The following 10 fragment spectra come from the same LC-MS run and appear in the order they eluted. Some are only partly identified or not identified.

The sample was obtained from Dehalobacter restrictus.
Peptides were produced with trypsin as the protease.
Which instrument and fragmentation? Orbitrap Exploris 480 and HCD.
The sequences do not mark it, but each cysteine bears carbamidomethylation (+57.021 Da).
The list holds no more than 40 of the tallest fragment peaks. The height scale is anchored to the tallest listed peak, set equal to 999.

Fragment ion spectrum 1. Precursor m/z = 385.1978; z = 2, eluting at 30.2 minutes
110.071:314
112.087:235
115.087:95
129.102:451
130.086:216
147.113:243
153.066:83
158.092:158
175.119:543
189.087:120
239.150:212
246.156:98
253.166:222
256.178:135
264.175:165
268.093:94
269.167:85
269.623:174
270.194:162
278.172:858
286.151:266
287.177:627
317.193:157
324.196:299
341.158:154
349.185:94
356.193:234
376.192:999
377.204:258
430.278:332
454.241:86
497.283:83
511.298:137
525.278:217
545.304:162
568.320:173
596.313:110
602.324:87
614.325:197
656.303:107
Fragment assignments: no assignments
First choice: no peptide assigned
Neutral mass: 768.381 Da

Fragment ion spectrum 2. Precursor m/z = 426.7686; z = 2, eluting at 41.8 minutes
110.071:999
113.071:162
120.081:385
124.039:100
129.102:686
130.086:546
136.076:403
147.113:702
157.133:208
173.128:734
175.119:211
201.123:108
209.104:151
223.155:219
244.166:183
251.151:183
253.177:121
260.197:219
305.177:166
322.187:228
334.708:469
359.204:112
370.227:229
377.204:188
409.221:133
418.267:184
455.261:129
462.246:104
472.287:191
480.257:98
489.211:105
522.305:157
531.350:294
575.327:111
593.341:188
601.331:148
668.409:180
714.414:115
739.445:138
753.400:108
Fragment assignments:
147.113 y1
260.197 y2
531.350 y5
209.104 b2
322.187 b3
480.257 b5
593.341 b6
129.102 y1-18
130.086 y1-17
462.246 b5-18
575.327 b6-18
110.071 imm H
First choice: HALTGLIK, 90%
Monoisotopic mass: 851.5229 Da | Backbone bonds with an ion: 5 of 7 | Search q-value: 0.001 | From protein: Recombinase family protein (GQ588_02530, A0A857DEC0) | Neutral mass: 851.523 Da | Order not fixed by the main ion series: H1-A2, T4-G5

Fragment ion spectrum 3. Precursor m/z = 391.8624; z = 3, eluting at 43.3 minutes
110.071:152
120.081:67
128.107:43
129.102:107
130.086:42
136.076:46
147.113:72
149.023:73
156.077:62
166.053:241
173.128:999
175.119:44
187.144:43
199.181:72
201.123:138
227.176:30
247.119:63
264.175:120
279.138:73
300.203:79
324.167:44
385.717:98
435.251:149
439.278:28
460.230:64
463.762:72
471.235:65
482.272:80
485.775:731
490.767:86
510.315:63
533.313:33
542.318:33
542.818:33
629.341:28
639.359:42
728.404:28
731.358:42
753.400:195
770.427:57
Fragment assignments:
147.113 y1
324.167 b3
471.235 b4
129.102 y1-18
130.086 y1-17
110.071 imm H
120.081 imm F
First choice: SHVFPAQEMK, 40%
Neutral mass: 1172.565 Da

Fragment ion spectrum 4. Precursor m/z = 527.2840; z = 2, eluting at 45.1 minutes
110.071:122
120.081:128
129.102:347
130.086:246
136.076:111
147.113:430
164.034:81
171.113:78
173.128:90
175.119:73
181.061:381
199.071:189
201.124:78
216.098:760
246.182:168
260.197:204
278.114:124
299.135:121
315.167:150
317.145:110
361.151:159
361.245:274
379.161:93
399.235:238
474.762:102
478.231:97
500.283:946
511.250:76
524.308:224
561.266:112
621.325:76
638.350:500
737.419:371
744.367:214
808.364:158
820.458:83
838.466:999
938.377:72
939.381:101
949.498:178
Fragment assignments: no assignments
First choice: none found
Neutral mass: 1052.553 Da

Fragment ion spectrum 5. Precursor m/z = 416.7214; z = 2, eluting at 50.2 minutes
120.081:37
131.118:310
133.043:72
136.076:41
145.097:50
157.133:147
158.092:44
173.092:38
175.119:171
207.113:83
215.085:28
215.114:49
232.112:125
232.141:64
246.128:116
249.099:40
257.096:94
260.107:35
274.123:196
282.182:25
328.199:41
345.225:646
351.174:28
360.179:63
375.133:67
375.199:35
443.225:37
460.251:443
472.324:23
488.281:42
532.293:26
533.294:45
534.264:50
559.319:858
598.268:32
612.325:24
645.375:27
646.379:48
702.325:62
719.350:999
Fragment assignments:
175.119 y1
232.141 y2
345.225 y3
460.251 y4
559.319 y5
719.350 y6
360.179 y6^2
274.123 b2
158.092 y1-17
215.114 y2-17
328.199 y3-17
443.225 y4-17
702.325 y6-17
351.174 y6-18^2
246.128 a2
232.112 internal CV-28
260.107 internal CV
375.133 internal CVD
133.043 imm C(cam)
First choice: ICVDLGR, 99%
Monoisotopic mass: 831.4273 Da | Backbone bonds with an ion: 6 of 6 | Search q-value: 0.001 | From protein: Pyruvate, phosphate dikinase (GQ588_03370, A0A857DGC1) | Neutral mass: 831.428 Da | Order not fixed by the main ion series: none

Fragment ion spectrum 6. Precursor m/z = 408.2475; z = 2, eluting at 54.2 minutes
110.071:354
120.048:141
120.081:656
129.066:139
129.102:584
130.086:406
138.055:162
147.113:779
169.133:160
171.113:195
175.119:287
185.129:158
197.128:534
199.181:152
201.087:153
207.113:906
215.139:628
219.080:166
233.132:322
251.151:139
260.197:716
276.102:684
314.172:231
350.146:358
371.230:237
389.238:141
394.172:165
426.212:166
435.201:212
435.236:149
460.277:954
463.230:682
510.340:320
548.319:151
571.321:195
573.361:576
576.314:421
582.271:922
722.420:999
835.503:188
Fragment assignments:
147.113 y1
260.197 y2
389.238 y3
460.277 y4
573.361 y5
129.102 y1-18
130.086 y1-17
371.230 y3-18
215.139 a2
314.172 internal IAE
First choice: ELIAELK, 90%
Monoisotopic mass: 814.4800 Da | Backbone bonds with an ion: 5 of 6 | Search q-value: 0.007 | From protein: 2-hydroxyacyl-CoA dehydratase (GQ588_12615, A0A857DJ96) | Neutral mass: 814.480 Da | Order not fixed by the main ion series: E1-L2

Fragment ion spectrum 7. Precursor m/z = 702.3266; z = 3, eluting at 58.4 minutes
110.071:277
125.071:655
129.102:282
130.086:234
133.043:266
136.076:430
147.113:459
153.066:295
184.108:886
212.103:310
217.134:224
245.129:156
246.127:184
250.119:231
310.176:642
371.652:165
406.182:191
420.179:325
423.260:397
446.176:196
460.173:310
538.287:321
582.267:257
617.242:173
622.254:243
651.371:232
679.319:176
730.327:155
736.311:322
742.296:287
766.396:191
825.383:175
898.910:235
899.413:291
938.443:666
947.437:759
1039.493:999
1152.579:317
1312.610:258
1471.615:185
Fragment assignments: no assignments
First choice: unknown
Neutral mass: 2103.958 Da

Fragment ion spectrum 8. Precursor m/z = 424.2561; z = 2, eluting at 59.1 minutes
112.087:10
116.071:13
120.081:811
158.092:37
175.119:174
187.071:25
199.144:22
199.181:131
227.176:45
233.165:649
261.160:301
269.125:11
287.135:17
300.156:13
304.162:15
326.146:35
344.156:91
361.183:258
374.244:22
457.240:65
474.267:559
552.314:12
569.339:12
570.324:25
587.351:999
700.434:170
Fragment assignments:
175.119 y1
304.162 y2
361.183 y3
474.267 y4
587.351 y5
700.434 y6
261.160 b2
374.244 b3
158.092 y1-17
287.135 y2-17
344.156 y3-17
457.240 y4-17
569.339 y5-18
570.324 y5-17
233.165 a2
187.071 internal GE
199.181 internal LI-28
227.176 internal LI
300.156 internal IGE
112.087 imm R-17
120.081 imm F
First choice: FLIIGER, 99%
Monoisotopic mass: 846.4963 Da | Backbone bonds with an ion: 6 of 6 | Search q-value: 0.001 | From protein: Carbon monoxide dehydrogenase (GQ588_00915, A0A857DEU4) | Neutral mass: 846.498 Da | Order not fixed by the main ion series: none

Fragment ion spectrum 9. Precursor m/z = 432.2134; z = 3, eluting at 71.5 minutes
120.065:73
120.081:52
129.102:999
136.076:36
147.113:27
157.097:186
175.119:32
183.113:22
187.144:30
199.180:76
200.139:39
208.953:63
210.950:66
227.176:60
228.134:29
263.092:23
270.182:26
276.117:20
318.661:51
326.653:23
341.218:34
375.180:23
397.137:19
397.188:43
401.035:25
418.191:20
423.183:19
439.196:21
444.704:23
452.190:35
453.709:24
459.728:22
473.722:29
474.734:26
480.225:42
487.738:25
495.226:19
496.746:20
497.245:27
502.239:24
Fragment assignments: no assignments
First choice: unidentified
Neutral mass: 1293.618 Da

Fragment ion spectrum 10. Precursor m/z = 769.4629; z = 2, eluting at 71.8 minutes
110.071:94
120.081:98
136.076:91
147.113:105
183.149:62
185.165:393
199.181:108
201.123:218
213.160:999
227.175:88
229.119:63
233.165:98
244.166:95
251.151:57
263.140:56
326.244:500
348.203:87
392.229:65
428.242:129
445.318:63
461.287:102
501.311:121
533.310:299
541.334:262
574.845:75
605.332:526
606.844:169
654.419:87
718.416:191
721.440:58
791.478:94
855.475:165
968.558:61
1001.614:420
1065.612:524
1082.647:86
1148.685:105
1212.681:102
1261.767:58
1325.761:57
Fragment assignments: no assignments
First choice: unassigned
Neutral mass: 1536.911 Da